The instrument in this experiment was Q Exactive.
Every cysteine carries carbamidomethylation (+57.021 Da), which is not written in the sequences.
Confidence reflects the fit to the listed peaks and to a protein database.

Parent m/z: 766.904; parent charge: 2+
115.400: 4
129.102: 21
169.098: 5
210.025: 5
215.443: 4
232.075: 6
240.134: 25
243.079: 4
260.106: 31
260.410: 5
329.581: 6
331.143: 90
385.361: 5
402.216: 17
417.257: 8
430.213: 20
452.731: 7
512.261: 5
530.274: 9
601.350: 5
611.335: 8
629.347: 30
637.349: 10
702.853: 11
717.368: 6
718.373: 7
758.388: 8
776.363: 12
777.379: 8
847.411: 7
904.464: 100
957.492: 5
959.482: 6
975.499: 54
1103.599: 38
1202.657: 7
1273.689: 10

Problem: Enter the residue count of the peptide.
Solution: Residues: 14.

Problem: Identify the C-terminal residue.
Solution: K = lysine.

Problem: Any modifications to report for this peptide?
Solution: Modifications to report: none.

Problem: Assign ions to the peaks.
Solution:
  904.46 y8
  331.14 b3
  975.50 y9
  1103.60 y10
  260.11 b2
  629.35 b6
  129.10 y1-H2O
  430.21 b4
  402.22 a4
  637.35 y12^2+
  1273.69 y12
  611.34 b6-H2O
  758.39 p-NH3^2+
  417.26 y3
  1202.66 y11
  452.73 y8^2+
  717.37 y13^2+
  232.08 internal CA
  957.49 y9-H2O
  169.10 internal AP
  601.35 a6

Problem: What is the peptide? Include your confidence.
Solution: VCAVKAPGFGENRK (prob. 0.99)

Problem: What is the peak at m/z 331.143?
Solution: m/z 331.143, ion b3, the first 3 residues (VCA), charge 1+.

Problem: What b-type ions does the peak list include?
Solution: b2, b3, b4 and b6.